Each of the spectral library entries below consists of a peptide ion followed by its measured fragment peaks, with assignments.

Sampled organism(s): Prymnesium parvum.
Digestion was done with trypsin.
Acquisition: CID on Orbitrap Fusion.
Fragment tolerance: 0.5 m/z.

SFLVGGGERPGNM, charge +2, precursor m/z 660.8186
207.11 <115> (a2)
235.08 <146> (b2)
303.23 <54> (y3-H2O)
348.18 <478> (b3)
349.26 <51>
418.21 <616> (y4)
419.25 <187>
447.25 <322> (b4)
448.27 <74> (b4 isotope)
486.35 <55> (b5-H2O)
487.25 <53>
504.30 <142> (b5)
543.29 <37> (b6-H2O)
543.81 <163> (y11++)
544.33 <74>
561.28 <39> (b6)
574.32 <181> (y5)
586.29 <169> (b12++)
586.89 <54>
628.75 <75>
643.36 <60>
651.83 <181> (prec-H2O++)
652.33 <290>
652.98 <49>
703.34 <76> (y6)
747.40 <111> (b8)
748.40 <41> (b8 isotope)
760.33 <113> (y7)
795.51 <43>
817.40 <260> (y8)
818.34 <92> (y8 isotope)
833.53 <38>
874.41 <1000> (y9)
875.38 <279> (y9 isotope)
903.54 <594> (b9)
904.48 <226> (b9 isotope)
973.49 <282> (y10)
974.46 <96> (y10 isotope)
1007.57 <75>
1086.53 <51> (y11)
Certainty: very high

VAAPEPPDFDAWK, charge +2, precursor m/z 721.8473
227.09 <47>
242.19 <23> (b3)
298.15 <19>
404.18 <14>
440.27 <22> (a5)
468.20 <98> (b5)
468.65 <13>
469.32 <16>
488.45 <97> (y8++)
596.82 <16>
600.32 <28>
600.78 <11>
601.33 <1000> (y10++)
601.85 <265>
602.36 <11>
636.73 <262> (y11++)
637.26 <149>
656.37 <11>
660.11 <11>
665.36 <12>
666.39 <23> (y5)
672.27 <17>
690.33 <11>
692.39 <11>
704.22 <12>
707.88 <16>
710.26 <14>
712.89 <44> (prec-H2O++)
713.44 <49>
773.46 <18>
774.17 <11>
878.35 <10>
975.56 <265> (y8)
976.54 <123> (y8 isotope)
986.49 <11>
1045.56 <18>
1047.30 <12>
1201.58 <135> (y10)
1202.54 <67> (y10 isotope)
1296.69 <16>
Certainty: very high

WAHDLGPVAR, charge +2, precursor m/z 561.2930
227.18 <37>
253.09 <88>
333.19 <49>
334.22 <78>
395.22 <190> (b3)
396.06 <85>
422.75 <40>
432.67 <368>
433.22 <1000> (y8++)
433.75 <272>
442.28 <148> (y4)
443.25 <42> (y4 isotope)
461.19 <92>
461.75 <104>
468.75 <61>
499.30 <293> (y5)
500.28 <230>
501.32 <38>
510.21 <56> (b4)
511.21 <85>
544.30 <140>
544.86 <80>
552.80 <218>
553.27 <328> (prec-NH3++)
553.79 <122>
612.36 <143> (y6)
613.42 <178>
614.39 <46>
623.34 <113> (b5)
624.37 <130>
625.29 <52>
680.30 <47> (b6)
681.27 <54>
727.48 <158> (y7)
728.46 <234>
729.44 <39>
748.47 <34>
784.24 <33>
865.59 <61>
897.46 <49>
Certainty: very high

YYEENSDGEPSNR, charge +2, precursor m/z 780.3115
299.07 <78> (a2)
322.15 <103>
323.11 <87>
327.14 <104> (b2)
376.36 <68> (y3)
391.41 <69>
473.28 <1000> (y4)
473.73 <96>
511.34 <194>
575.12 <166>
578.35 <62>
605.03 <81>
608.42 <69> (y11-H2O++)
614.02 <84>
634.22 <111>
659.37 <78> (y6)
699.25 <136> (b5)
708.09 <169>
715.15 <86>
716.29 <64>
716.61 <104>
729.92 <121>
746.14 <96>
753.65 <156>
762.28 <487>
762.67 <278>
763.40 <112>
767.26 <127>
768.10 <119>
770.69 <155>
771.34 <312> (prec-H2O++)
901.20 <67> (b7)
1052.20 <70>
1069.23 <106> (b9-H2O)
1070.40 <434> (b9-NH3)
1087.24 <203> (b9)
1087.55 <287>
1104.07 <97>
1104.41 <119> (y10)
1233.57 <85> (y11)
Certainty: very high